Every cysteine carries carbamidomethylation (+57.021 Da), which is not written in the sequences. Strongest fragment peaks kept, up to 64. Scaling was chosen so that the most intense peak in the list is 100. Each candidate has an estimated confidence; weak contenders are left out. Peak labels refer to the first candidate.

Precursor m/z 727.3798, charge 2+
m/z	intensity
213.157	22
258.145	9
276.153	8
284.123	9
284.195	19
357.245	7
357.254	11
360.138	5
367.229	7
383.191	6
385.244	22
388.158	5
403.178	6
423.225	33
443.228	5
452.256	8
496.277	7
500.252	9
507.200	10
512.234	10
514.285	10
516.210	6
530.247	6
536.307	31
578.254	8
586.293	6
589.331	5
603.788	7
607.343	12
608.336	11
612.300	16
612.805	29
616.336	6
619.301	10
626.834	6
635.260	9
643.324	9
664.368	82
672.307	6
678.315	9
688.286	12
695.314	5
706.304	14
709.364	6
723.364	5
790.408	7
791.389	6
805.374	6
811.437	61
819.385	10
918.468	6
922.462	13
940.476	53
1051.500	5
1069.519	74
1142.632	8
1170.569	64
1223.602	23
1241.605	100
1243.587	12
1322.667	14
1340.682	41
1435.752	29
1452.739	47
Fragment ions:
b2	213.157
y2-H2O	258.145
y2	276.153
b3	284.195
int TEE	360.138
b4-H2O	367.229
b4	385.244
y3	423.225
b5-H2O	496.277
b5	514.285
y4	536.307
y5-H2O	589.331
y5	607.343
y11-H2O++	612.300
y11-NH3++	612.805
b6	643.324
y6	664.368
b7	790.408
y7	811.437
b9	918.468
y8-H2O	922.462
y8	940.476
y9-H2O	1051.500
y9	1069.519
y10	1170.569
y11-H2O	1223.602
y11	1241.605
y12-H2O	1322.667
y12	1340.682
Candidates: {"IVATEEFGALFEK": "high, 99%"}
Theoretical neutral mass: 1452.7500 Da
Mass error: -3.4 ppm
Share of listed intensity explained: 70%
Backbone bonds with an ion: 11 of 12
Order taken from the database: E12-K13

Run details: The origin of the sample is Caulobacter vibrioides NA1000. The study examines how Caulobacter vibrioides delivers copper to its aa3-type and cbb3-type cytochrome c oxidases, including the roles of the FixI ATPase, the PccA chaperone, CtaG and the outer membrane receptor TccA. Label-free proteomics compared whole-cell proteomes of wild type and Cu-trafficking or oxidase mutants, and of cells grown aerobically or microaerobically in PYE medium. Conditions of this sample: strain: NA1000; material: whole cells. Protease: trypsin. Acquired on timsTOF Pro.